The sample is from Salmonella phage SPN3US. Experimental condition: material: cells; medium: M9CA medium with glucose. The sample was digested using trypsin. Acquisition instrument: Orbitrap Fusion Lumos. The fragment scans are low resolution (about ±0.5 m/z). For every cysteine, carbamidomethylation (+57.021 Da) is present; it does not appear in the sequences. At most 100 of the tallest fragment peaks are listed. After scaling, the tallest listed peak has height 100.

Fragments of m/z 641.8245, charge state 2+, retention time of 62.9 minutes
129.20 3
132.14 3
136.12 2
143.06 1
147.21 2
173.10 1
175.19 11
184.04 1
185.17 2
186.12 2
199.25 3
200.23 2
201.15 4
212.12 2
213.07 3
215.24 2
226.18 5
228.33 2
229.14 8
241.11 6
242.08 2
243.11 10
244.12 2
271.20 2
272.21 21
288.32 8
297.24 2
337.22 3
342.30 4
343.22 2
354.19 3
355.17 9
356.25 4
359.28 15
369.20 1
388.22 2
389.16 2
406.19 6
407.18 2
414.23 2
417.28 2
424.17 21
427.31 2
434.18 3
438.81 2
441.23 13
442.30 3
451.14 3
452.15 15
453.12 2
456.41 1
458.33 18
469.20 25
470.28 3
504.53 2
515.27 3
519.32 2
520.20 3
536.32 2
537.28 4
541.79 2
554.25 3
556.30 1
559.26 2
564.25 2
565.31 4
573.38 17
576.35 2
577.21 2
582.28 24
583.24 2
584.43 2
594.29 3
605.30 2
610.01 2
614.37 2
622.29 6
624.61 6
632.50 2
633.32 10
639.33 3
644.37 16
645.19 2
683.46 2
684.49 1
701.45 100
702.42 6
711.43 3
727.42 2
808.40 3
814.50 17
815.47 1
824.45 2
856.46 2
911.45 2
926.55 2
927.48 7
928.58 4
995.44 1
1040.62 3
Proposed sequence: (pyro)-QENNLGADVALR
Probability: 99%
Competing matches: none close
PTMs: cyclisation to pyroglutamate on the N-terminus; Formula: C53H87N17O20; Precursor error: +2.4 ppm; Bonds covered: 10 of 11; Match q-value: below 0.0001; Order not fixed by the main ion series: Q1-E2
Annotation: 701.45 y7, 469.20 b4, 582.28 b5, 458.33 y4, 573.38 y5, 814.50 y8, 644.37 y6, 359.28 y3, 452.15 b4-NH3, 441.23 a4, 175.19 y1, 355.17 b3, 288.32 y2, 241.11 b2, 702.42 y7 iso1, 622.29 b6-NH3, 565.31 b5-NH3, 337.22 b3-H2O, 470.28 b4 iso1, 554.25 a5, 451.14 b4-H2O, 639.33 b6, 808.40 b8-NH3, 213.07 a2, 564.25 b5-H2O, 583.24 b5 iso1, 683.46 y7-H2O, 453.12 b4-NH3 iso1, 645.19 y6 iso1, 815.47 y8 iso1